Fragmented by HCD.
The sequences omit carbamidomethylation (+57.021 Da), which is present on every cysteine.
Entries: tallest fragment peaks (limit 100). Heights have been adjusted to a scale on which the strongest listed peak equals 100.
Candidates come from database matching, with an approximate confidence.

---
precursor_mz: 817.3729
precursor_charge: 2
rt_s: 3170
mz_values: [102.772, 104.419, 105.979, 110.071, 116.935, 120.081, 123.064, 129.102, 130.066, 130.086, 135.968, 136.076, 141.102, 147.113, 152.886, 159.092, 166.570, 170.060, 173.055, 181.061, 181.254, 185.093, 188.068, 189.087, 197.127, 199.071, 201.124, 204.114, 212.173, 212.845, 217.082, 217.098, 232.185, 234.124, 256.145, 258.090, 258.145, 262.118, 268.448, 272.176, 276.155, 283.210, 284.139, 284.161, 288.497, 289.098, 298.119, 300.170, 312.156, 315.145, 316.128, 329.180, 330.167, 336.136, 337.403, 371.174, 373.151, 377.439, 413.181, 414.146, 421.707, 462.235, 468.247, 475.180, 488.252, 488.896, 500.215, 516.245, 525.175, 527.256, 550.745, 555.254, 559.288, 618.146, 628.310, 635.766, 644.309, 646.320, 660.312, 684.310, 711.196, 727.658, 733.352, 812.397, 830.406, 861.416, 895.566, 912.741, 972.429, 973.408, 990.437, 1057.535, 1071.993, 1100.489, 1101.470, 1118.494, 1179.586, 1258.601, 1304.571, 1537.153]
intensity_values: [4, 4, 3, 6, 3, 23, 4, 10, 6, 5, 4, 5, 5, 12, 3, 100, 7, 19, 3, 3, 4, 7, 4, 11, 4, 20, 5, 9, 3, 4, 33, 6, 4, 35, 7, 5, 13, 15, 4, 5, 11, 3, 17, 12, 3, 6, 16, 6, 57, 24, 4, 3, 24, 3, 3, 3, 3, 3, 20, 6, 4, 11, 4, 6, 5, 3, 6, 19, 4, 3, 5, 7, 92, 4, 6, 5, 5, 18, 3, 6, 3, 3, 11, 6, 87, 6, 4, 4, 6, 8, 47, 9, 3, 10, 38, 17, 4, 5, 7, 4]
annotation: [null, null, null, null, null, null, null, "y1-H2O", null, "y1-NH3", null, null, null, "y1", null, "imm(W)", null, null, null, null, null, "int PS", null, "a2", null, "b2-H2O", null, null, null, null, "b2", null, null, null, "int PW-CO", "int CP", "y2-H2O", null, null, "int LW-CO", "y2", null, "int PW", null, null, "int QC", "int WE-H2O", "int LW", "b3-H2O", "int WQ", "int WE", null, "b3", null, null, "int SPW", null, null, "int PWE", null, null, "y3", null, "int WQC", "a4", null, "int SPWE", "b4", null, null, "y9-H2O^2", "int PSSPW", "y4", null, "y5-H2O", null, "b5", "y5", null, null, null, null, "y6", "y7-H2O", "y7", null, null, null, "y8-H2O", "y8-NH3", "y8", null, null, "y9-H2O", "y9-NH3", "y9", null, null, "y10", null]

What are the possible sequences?
DTLWQCPSSPWEK (prob. 99%)

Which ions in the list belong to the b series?
b2, b3, b4 and b5.

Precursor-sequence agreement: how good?
Expected m/z 817.3694; deviation +4.3 ppm.

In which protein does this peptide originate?
Scavenger receptor cysteine-rich type 1 protein M130 (CD163, Q86VB7), residues 900 to 912.

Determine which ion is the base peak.
The ion imm(W) accounts for m/z 159.092: the immonium ion of tryptophan.